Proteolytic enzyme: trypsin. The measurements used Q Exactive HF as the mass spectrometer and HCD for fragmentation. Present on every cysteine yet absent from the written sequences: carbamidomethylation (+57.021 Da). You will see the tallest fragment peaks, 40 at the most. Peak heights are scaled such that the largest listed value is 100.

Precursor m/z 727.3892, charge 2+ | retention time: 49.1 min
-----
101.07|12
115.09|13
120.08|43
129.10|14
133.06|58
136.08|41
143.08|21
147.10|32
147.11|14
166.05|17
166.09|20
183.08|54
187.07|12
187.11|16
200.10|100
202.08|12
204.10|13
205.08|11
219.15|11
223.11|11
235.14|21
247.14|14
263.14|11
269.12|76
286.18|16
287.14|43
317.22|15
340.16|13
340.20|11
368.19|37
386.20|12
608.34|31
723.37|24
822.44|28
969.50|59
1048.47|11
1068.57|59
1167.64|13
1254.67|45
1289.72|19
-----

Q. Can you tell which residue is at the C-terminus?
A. K (lysine).

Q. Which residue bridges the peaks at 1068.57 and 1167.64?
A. They sit 99.07 apart, and that matches valine (V) (residue mass 99.07).

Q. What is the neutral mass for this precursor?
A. In daltons, 1452.764, from (m/z − 1.00728) × 2.

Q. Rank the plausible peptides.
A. AQSVVFVDYQGIK
Confidence: confident, 99%

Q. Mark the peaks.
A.
* 200.10 = b(2)
* 269.12 = b(3)-H2O
* 1068.57 = y(9)
* 969.50 = y(8)
* 183.08 = b(2)-NH3
* 1254.67 = y(11)
* 287.14 = b(3)
* 120.08 = imm F
* 136.08 = imm Y
* 368.19 = b(4)-H2O
* 608.34 = y(5)
* 822.44 = y(7)
* 723.37 = y(6)
* 187.11 = internal SV
* 286.18 = internal SVV
* 317.22 = y(3)
* 129.10 = y(1)-H2O
* 147.11 = y(1)
* 247.14 = internal VF
* 1167.64 = y(10)
* 101.07 = imm Q
* 386.20 = b(4)
* 219.15 = internal VF-CO

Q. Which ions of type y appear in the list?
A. y1, y3, y5, y6, y7, y8, y9, y10 and y11.

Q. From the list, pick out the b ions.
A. b2, b3 and b4.

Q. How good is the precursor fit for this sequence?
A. Theory gives m/z 727.3879; the error is then +1.8 ppm.

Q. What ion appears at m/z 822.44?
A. m/z 822.44 = y(7); the last 7 residues (VDYQGIK), charge 1+.